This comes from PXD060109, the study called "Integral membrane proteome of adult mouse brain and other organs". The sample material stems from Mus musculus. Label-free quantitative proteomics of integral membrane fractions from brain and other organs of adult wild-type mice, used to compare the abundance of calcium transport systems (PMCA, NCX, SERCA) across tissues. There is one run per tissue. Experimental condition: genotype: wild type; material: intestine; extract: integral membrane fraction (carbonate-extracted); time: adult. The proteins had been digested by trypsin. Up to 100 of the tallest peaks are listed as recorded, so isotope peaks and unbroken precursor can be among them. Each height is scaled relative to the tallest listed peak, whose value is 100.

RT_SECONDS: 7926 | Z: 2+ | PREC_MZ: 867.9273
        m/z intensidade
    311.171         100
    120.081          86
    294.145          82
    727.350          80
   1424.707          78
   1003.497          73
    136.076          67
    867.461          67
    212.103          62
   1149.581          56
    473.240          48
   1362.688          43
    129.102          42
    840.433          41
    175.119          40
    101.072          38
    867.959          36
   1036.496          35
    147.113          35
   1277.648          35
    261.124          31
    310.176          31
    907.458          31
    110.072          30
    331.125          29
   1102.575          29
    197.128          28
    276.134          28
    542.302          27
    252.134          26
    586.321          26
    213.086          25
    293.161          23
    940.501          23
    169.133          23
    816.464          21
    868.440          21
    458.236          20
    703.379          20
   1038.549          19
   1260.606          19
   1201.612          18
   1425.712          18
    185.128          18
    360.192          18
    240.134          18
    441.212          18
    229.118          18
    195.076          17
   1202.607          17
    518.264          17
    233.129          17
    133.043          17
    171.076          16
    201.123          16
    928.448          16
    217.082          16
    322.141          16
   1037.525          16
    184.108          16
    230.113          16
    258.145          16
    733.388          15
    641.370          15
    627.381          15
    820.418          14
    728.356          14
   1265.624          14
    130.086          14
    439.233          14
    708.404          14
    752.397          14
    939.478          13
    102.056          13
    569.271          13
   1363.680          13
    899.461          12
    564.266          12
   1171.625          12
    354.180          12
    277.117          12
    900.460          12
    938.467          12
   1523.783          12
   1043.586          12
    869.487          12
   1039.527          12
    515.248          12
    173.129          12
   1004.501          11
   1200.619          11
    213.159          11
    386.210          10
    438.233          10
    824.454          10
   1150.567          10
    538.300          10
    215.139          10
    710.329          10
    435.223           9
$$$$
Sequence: GSIDPYVYLPFGN(-nh3)GPR (confidence 0.65)
Neutral mass: 1733.840 Da
Fragment ions: 120.081 Imm-F, 136.076 Imm-Y, 175.119 y1, 240.134 b3-H2O, 258.145 b3, 360.192 internal PYV, 710.329 y7-NH3, 727.350 y7, 728.356 y7 13C, 733.388 internal PYVYLP, 840.433 y8, 1003.497 y9, 1004.501 y9 13C, 1102.575 y10, 1265.624 y11, 1362.688 y12, 1363.680 y12 13C